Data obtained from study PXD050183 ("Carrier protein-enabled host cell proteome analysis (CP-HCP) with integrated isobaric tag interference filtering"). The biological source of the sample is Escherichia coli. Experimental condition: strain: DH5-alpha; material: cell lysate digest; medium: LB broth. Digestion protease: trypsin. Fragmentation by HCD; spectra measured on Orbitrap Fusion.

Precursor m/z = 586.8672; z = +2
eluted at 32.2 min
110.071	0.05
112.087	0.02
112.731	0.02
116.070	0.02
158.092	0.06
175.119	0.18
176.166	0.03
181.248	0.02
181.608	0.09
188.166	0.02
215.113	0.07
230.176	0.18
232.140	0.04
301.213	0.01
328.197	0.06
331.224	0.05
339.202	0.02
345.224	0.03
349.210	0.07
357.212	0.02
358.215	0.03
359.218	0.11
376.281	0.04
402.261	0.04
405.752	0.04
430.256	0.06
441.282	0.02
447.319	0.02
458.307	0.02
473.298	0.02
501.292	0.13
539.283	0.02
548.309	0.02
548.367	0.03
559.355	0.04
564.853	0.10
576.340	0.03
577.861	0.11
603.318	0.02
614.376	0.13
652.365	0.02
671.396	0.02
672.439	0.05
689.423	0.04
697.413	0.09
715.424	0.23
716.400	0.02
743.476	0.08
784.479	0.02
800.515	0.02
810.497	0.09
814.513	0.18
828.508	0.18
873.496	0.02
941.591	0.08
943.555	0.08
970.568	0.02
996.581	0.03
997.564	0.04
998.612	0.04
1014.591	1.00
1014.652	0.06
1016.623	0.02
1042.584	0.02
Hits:
* (+229.16)-EAALTLLGR [99%]
Modified residues: a TMT 6/10/11-plex tag on the N-terminus | Calculated monoisotopic mass: 1171.7128 Da | Mass error: +6.0 ppm | Intensity explained: 49% | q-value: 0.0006 | Taxon: Escherichia coli | Measured neutral mass: 1171.720 Da
Matched peaks:
* 175.119 = y1
* 232.140 = y2
* 345.224 = y3
* 458.307 = y4
* 559.355 = y5
* 672.439 = y6
* 743.476 = y7
* 814.513 = y8
* 359.218 = b1
* 430.256 = b2
* 501.292 = b3
* 614.376 = b4
* 715.424 = b5
* 828.508 = b6
* 941.591 = b7
* 998.612 = b8
* 158.092 = y1-NH3
* 215.113 = y2-NH3
* 328.197 = y3-NH3
* 441.282 = y4-NH3
* 697.413 = b5-H2O
* 810.497 = b6-H2O
* 331.224 = a1
* 402.261 = a2
* 473.298 = a3
* 577.861 = parent-H2O++
* 357.212 = internal AALT
* 112.087 = imm(R-NH3)